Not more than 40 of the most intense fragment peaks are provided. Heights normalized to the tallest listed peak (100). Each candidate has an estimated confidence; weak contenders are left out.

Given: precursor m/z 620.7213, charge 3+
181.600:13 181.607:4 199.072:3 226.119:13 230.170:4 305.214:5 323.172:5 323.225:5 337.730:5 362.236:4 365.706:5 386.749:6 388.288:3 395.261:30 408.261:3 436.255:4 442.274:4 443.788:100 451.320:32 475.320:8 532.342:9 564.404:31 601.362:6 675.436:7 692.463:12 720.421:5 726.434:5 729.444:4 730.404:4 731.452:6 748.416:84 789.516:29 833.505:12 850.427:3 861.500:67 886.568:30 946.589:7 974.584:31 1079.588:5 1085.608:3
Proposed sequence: [TMTpro]-GLGSELLPPQLK[TMTpro] (0.99)
Mods: a TMTpro tag on the N-terminus and a TMTpro tag on K12
Monoisotopic mass: 1859.1377 Da
Mass error: +2.3 ppm
Bond coverage: 10 of 11
From protein: Dystonin (Dst, Q91ZU6)
Order taken from the database: S4-E5
Peak identities: 226.119 = internal-PQ | 305.214 = whole tag | 323.172 = internal-PPQ | 362.236 = b1 | 386.749 = y4-NH3^2 | 395.261 = y4^2 | 436.255 = internal-LPPQ | 443.788 = y5^2 | 451.320 = y1 | 475.320 = b2 | 532.342 = b3 | 564.404 = y2 | 601.362 = b4-H2O | 675.436 = y3-NH3 | 692.463 = y3 | 720.421 = a5 | 730.404 = b5-H2O | 748.416 = b5 | 789.516 = y4 | 833.505 = a6 | 861.500 = b6 | 886.568 = y5 | 946.589 = a7 | 974.584 = b7

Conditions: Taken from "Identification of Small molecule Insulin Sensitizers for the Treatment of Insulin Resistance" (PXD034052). Taxon: Mus musculus. Recorded for this sample: multiplex: pooled TMTpro-16plex channels of mixed experimental conditions. The digest was prepared with trypsin. Acquisition details: instrument Orbitrap Eclipse, fragmentation HCD.